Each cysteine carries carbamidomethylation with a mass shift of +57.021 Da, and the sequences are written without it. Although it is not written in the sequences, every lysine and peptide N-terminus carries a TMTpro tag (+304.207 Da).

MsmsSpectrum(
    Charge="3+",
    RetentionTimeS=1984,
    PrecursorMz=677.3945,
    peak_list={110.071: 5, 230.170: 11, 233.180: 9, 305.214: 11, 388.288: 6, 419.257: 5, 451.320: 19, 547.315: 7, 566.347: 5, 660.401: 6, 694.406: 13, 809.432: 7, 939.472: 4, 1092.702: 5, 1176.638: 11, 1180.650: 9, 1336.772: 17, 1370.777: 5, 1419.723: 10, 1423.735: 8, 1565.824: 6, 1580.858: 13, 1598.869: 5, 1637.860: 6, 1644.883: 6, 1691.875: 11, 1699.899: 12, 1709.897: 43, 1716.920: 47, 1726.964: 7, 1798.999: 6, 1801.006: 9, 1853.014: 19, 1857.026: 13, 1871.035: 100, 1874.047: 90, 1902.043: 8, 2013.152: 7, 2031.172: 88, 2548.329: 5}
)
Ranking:
  NQLKEDQDK (0.90)
PTMs: only the fixed ones; Chemical formula: C69[13C]21H151N17[15N]6O28; Matched intensity: 15%; Cleavages seen: 8 of 8; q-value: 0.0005
Peak annotations: {"intact tag": 305.214, "b1": 419.257, "y1": 451.320, "b2": 547.315, "y2": 566.347, "b3": 660.401, "y3": 694.406, "y4": 809.432, "b4": 1092.702, "b6": 1336.772, "y6": 1370.777}

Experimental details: Organism of origin: Rattus norvegicus. Experimental condition: material: hippocampus; time: aged (70 weeks old at start); tmt mix: ethanol gavage and water gavage rats; fraction: 2. enzyme=trypsin. The instrument in this experiment was Q Exactive HF.